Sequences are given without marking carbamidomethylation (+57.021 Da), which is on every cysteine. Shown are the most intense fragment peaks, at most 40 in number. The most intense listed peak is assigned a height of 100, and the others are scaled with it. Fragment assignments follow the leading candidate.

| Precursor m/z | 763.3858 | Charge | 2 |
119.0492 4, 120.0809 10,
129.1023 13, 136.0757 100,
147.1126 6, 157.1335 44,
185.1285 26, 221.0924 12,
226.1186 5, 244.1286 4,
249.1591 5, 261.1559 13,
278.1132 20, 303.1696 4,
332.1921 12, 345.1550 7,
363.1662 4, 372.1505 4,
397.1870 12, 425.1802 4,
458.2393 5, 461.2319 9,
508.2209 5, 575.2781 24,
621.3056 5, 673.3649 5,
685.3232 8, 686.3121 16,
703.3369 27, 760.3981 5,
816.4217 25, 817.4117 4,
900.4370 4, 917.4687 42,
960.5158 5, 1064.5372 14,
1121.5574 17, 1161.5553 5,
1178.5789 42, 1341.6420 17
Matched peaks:
  120.0809 Imm-F
  129.1023 y1-H2O
  136.0757 Imm-Y
  147.1126 y1
  157.1335 a2
  185.1285 b2
  221.0924 int. YG
  244.1286 y2-NH3
  261.1559 y2
  278.1132 int. YGG
  332.1921 y3
  363.1662 int. GGFT
  372.1505 int. QNE
  425.1802 int. YGGF
  461.2319 y4
  575.2781 y5
  685.3232 y6-H2O
  686.3121 y6-NH3
  703.3369 y6
  816.4217 y7
  900.4370 y8-NH3
  917.4687 y8
  1064.5372 y9
  1121.5574 y10
  1161.5553 y11-NH3
  1178.5789 y11
  1341.6420 y12
What it could be:
* ALYGGFTIQNEANK (0.99)
Mods: none
Elemental formula: C68H104N18O22
Calculated mass: 1524.7573 Da
Mass error: -0.1 ppm
Matched intensity: 88%
Backbone bonds with an ion: 12 of 13
Order taken from the database: A1-L2

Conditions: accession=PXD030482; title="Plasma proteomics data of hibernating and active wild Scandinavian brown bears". Species: Ursus arctos arctos. The digestion used trypsin. How were the spectra acquired? On Q Exactive HF, using HCD.